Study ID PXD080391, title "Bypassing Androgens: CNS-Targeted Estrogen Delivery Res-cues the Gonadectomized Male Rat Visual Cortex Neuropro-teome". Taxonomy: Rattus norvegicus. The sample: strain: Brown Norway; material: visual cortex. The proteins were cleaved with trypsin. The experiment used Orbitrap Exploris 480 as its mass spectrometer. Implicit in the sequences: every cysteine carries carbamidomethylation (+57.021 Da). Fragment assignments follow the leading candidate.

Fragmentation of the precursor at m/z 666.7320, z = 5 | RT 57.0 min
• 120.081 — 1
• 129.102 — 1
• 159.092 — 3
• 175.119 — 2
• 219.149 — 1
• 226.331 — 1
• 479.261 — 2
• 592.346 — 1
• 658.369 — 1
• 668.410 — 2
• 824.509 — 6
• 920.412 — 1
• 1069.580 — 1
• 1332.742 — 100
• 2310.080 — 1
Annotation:
479.261  y4
592.346  y5 +L
2310.080  b20
129.102  y1-18
120.081  Imm-F
159.092  Imm-W
Best hit: IVHQHLEQREDESAAHQATEIEWLGFQK (60%) or other (40%)
Precursor neutral mass: 3328.624 Da